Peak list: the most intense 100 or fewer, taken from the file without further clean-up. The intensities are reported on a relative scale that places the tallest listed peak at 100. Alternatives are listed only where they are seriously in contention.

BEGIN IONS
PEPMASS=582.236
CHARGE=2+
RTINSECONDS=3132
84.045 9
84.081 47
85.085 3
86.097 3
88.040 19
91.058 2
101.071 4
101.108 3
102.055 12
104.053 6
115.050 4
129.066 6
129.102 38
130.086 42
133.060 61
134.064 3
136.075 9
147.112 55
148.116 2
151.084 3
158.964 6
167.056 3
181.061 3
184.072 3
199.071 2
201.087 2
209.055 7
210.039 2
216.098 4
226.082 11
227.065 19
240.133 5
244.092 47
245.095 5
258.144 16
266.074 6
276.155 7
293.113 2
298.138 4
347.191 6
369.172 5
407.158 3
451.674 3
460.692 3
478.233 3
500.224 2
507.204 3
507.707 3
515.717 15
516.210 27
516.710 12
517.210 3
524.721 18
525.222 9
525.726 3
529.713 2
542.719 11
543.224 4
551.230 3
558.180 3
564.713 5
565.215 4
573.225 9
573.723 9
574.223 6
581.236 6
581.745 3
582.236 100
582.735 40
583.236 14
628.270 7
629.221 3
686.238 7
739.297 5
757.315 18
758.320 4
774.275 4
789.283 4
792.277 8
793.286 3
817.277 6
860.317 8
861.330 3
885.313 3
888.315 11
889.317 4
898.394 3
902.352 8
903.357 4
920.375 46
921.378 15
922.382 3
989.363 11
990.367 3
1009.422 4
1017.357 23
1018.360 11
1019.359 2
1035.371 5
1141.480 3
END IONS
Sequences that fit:
1. DQYEQMAEK, carrying a sodium ion in place of a proton (+21.982 Da) at an undetermined site	90%
Source protein: Keratin, type I cytoskeletal 16 (KRT16, P08779)
Species: Homo sapiens
Fragment annotation: 84.045: immonium E-H2O; 84.081: immonium K-NH3; 85.085: immonium K-NH3 13C; 88.040: a1; 101.071: immonium Q; 101.108: immonium K; 102.055: immonium E; 104.053: immonium M; 129.102: y1-H2O; 130.086: y1-NH3; 136.075: immonium Y; 147.112: y1; 148.116: y1 13C; 201.087: internal AE; 216.098: a2; 226.082: b2-H2O; 227.065: b2-NH3; 244.092: b2; 245.095: b2 13C; 258.144: y2-H2O; 276.155: y2; 347.191: y3; 407.158: b3; 460.692: y7 2+; 478.233: y4; 515.717: y8-H2O 2+; 516.210: y8-NH3 2+; 516.710: y8-NH3 2+ 13C; 517.210: y8-NH3 2+ 13C2; 524.721: y8 2+; 525.222: y8 2+ 13C; 525.726: y8 2+ 13C2; 558.180: b4; 573.225: p-H2O 2+; 573.723: p-H2O 2+ 13C; 574.223: p-H2O 2+ 13C2; 582.236: p 2+; 582.735: p 2+ 13C; 583.236: p 2+ 13C2; 686.238: b5; 739.297: y6-H2O; 757.315: y6; 758.320: y6 13C; 789.283: a6; 817.277: b6; 860.317: a7; 888.315: b7; 889.317: b7 13C; 920.375: y7; 921.378: y7 13C; 922.382: y7 13C2; 989.363: a8; 990.367: a8 13C; 1017.357: b8; 1018.360: b8 13C; 1019.359: b8 13C2

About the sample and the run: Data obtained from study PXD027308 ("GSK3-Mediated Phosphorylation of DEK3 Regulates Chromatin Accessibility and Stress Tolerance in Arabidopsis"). The origin of the sample is Arabidopsis thaliana. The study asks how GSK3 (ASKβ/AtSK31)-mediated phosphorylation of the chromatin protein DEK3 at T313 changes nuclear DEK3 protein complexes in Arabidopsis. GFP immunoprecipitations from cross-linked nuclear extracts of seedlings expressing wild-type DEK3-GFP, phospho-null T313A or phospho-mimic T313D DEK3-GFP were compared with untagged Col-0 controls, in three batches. The digestion used trypsin. Acquisition details: instrument Q Exactive, fragmentation HCD.